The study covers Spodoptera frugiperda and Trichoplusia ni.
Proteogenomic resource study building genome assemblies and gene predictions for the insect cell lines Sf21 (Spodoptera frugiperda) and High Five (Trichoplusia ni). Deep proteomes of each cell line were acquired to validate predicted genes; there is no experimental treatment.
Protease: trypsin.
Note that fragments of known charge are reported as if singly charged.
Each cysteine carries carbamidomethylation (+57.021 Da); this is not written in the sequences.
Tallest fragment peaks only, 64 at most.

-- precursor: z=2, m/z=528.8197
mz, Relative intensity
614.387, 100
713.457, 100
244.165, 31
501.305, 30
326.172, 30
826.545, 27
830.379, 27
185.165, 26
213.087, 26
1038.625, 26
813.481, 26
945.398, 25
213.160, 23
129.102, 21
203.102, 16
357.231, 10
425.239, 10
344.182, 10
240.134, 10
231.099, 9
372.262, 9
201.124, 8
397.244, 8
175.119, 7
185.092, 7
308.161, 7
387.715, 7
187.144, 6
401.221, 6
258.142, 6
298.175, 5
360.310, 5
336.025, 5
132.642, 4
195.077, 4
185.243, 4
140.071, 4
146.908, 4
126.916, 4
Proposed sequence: ETIVIEKPK, 99%
Monoisotopic mass: 1055.6227 Da
Share of listed intensity explained: 73%
Bond coverage: 6 of 8
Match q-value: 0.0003
Protein: Inner centromere protein A isoform X1 (LOC113502905, A0A7E5WIE1)
Location: 444-452
Taxon: Trichoplusia ni
Assigned peaks:
y5 614.387
y6 713.457
y2 244.165
y4 501.305
b3-H2O 326.172
y7 826.545
internal IV-CO 185.165
b2-H2O 213.087
b7 813.481
internal IV 213.160
y1-H2O 129.102
a2 203.102
y6++ 357.231
b4-H2O 425.239
b3 344.182
b2 231.099
y3 372.262